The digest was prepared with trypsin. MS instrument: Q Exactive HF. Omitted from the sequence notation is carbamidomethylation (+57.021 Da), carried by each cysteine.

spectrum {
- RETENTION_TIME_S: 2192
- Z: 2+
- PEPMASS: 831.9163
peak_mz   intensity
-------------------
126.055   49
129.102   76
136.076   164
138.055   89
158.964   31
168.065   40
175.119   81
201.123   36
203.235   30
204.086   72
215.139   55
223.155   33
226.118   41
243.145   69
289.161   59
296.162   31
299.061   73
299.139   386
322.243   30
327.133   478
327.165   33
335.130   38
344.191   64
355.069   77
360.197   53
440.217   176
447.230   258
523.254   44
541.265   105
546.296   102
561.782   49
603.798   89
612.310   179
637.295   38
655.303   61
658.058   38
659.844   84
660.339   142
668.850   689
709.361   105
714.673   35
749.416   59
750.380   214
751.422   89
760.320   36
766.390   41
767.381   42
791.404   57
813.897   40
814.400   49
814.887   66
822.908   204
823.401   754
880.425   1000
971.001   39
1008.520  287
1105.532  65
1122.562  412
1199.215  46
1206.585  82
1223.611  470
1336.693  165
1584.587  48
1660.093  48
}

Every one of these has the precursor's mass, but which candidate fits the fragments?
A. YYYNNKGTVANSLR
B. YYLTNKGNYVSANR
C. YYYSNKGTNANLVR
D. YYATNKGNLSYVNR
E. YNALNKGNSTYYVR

B, peptide YYLTNKGNYVSANR.

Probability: 0.99
Assigned peaks: {"y8": 880.425, "y7": 823.401, "y12^2": 668.850, "b2": 327.133, "y11": 1223.611, "y10": 1122.562, "a2": 299.139, "y9": 1008.520, "y4": 447.230, "y13^2": 750.380, "precursor-18^2": 822.908, "y11^2": 612.310, "b3": 440.217, "y12": 1336.693, "imm. Y": 136.076, "y12-17^2": 660.339, "b4": 541.265, "y6": 709.361, "y5": 546.296, "y11-17^2": 603.798, "y12-18^2": 659.844, "y11-17": 1206.585, "y1": 175.119, "int. NK": 243.145, "y10-17": 1105.532, "int. TNK": 344.191, "b5": 655.303, "y2": 289.161, "int. LT": 215.139, "y3": 360.197, "y10^2": 561.782, "b4-18": 523.254, "b5-18": 637.295}